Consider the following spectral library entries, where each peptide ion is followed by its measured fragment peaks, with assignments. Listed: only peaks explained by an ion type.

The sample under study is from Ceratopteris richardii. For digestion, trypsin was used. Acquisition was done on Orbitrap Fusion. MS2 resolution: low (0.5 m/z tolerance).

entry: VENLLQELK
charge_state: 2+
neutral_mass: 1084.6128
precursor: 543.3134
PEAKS
228.99 26 [b2]
343.07 19 [b3]
389.07 17 [y3]
429.31 14 [y7(2+)]
456.09 28 [b4]
517.21 37 [y4]
518.08 6 [y4 isotope]
533.88 77 [precursor-18(2+)]
569.31 11 [b5]
630.21 62 [y5]
857.30 100 [y7]
858.29 60 [y7 isotope]
Confidence: 0.99

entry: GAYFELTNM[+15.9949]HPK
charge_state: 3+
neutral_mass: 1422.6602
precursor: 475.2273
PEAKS
292.06 2 [b3]
428.92 3 [y7(2+)]
432.67 41 [y10(3+)]
456.31 2 [y11(3+)]
493.26 6 [y8(2+)]
566.80 33 [y9(2+)]
648.30 100 [y10(2+)]
Confidence: 0.99

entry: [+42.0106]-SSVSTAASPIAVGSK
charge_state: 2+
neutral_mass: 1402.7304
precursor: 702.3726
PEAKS
291.12 25 [y3]
315.99 9 [b3]
385.03 5 [b4-18]
390.17 8 [y4]
461.12 12 [y5]
462.16 3 [y5 isotope]
486.05 17 [b5-18]
487.01 4 [b5-18 isotope]
504.10 4 [b5]
557.14 69 [b6-18]
558.16 18 [b6-18 isotope]
575.09 32 [b6]
576.12 7 [b6 isotope]
594.15 5 [y13(2+)]
628.17 7 [b7-18]
646.14 68 [b7]
647.18 23 [b7 isotope]
671.25 59 [y7]
672.26 27 [y7 isotope]
693.30 52 [precursor-18(2+)]
733.18 37 [b8]
734.10 14 [b8 isotope]
758.27 100 [y8]
759.22 45 [y8 isotope]
811.25 7 [y9-18]
829.24 89 [y9]
882.33 5 [y10-18]
900.31 22 [y10]
901.25 9 [y10 isotope]
943.22 9 [b10]
1001.31 13 [y11]
1002.31 7 [y11 isotope]
1088.34 13 [y12]
1089.31 10 [y12 isotope]
Confidence: 0.99

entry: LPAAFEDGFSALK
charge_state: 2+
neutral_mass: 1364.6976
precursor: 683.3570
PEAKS
282.24 4 [b3]
325.21 5 [a4]
353.24 6 [b4]
418.35 3 [y4]
472.30 5 [a5]
500.33 7 [b5]
622.35 14 [y6]
623.39 5 [y6 isotope]
627.05 100 [y12(2+)]
629.29 7 [b6]
630.48 3 [b6 isotope]
674.56 29 [precursor-18(2+)]
737.40 13 [y7]
738.39 7 [y7 isotope]
744.32 6 [b7]
745.42 3 [b7 isotope]
866.41 22 [y8]
867.41 13 [y8 isotope]
1013.47 29 [y9]
1084.54 17 [y10]
1085.52 14 [y10 isotope]
1106.46 5 [b11]
1155.57 21 [y11]
1219.60 5 [b12]
Confidence: 0.99